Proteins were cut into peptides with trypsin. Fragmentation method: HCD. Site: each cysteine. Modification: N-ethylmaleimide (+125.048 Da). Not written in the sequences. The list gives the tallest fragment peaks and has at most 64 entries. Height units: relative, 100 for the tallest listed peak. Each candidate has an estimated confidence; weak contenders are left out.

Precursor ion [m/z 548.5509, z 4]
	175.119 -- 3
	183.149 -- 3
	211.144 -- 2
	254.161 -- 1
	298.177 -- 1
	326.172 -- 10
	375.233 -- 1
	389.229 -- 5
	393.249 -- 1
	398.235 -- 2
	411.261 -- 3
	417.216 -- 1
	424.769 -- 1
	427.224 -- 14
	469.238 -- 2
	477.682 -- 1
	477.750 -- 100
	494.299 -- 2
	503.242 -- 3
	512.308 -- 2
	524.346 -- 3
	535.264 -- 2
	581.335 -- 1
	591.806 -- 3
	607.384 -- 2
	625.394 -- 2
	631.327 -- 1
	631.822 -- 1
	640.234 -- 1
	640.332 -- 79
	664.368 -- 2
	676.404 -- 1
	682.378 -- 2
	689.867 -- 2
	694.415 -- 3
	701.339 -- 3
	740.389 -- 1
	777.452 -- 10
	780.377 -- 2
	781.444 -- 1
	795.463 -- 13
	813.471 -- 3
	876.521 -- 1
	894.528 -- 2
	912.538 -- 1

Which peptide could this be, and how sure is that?
IPVTLTSTVPLDPRPEYHR - 0.99

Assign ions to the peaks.
m/z 175.12: y1
m/z 183.15: a2
m/z 211.14: b2
m/z 254.16: internal PR
m/z 298.18: internal PVT
m/z 326.17: internal PLD
m/z 393.25: b4-H2O
m/z 411.26: b4
m/z 427.22: y10 3+
m/z 469.24: y7-NH3 2+
m/z 477.75: y7 2+
m/z 512.31: internal PVTLT
m/z 524.35: b5
m/z 535.26: y8 2+
m/z 591.81: y9 2+
m/z 607.38: b6-H2O
m/z 625.39: b6
m/z 631.33: y10-H2O 2+
m/z 631.82: y10-NH3 2+
m/z 640.33: y10 2+
m/z 689.87: y11 2+
m/z 694.42: b7-H2O
m/z 701.34: y5
m/z 740.39: y12 2+
m/z 780.38: internal PRPEYH
m/z 795.46: b8-H2O
m/z 813.47: b8
m/z 894.53: b9-H2O
m/z 912.54: b9

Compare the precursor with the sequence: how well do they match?
Calculation gives m/z 548.5522, hence an error of -2.4 ppm.

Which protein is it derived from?
MoaB/Mog domain-containing protein (AAT19DRAFT_9166, A0A2T0AJB2, Rhodotorula toruloides), residues 605 to 623; it is shared, with other genes numbering 2.

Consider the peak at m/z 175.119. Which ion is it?
It is y1 at m/z 175.119: the last residue (R), charge 1+.

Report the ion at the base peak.
The signal at m/z 477.750 is annotated y7 2+: the last 7 residues (PRPEYHR), charge 2+.